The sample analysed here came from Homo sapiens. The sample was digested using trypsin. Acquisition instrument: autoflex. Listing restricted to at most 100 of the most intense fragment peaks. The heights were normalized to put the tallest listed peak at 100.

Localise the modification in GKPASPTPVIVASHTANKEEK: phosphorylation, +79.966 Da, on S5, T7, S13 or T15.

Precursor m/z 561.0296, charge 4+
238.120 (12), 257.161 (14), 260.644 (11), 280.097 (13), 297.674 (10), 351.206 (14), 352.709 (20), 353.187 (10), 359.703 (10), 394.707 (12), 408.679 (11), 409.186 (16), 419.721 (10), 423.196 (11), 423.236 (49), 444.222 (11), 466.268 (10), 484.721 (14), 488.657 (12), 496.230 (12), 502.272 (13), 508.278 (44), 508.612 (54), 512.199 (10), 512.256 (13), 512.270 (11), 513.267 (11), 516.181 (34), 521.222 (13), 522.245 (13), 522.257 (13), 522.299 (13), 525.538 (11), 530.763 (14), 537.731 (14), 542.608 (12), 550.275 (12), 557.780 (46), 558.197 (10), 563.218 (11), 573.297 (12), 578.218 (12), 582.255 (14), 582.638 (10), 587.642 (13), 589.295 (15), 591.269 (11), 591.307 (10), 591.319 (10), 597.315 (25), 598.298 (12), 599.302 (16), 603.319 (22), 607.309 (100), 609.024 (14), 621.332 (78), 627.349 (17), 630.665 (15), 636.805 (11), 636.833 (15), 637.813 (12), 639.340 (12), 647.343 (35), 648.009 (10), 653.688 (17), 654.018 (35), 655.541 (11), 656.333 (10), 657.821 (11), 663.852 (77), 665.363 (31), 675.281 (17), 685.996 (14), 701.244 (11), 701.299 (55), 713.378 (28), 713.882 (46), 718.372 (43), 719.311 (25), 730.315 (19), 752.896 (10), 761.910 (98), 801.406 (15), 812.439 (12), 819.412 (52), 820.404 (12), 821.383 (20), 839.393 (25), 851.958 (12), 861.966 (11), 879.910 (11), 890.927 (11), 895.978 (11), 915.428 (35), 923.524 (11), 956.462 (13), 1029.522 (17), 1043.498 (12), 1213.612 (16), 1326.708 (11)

The site is S5, that is, GKPAS(+79.97)PTPVIVASHTANKEEK. ion(s): b5 at 521.222 and y15++ at 812.439 | fits: S5 | does not fit: T7. The modification must be on S5, not on S13, to fit y11++ at 607.309, y12++ at 663.852 and y14++ at 761.910. The fragment evidence, y11++ at 607.309, y12++ at 663.852 and y14++ at 761.910, agrees with S5 but not with T15.

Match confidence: high
Annotated peaks: 260.644 = b6-H3PO4++, 359.703 = b8-H3PO4++, 408.679 = b8++, 423.236 = b5-H3PO4, 508.278 = y14+++, 508.612 = y14+++ isotope, 521.222 = b5, 522.257 = y9++, 557.780 = y10++, 591.307 = b12-NH3++, 598.298 = y11-H2O++, 607.309 = y11++, 621.332 = b7-H3PO4, 647.343 = y5, 663.852 = y12++, 685.996 = y19+++, 701.299 = b7-H2O, 713.378 = y13++, 713.882 = y13++ isotope, 718.372 = y6, 719.311 = b7, 752.896 = y14-H2O++, 761.910 = y14++, 801.406 = y7-H2O, 812.439 = y15++, 819.412 = y7, 851.958 = y16-H2O++, 915.428 = b9, 956.462 = y8, 1043.498 = y9, 1213.612 = y11, 1326.708 = y12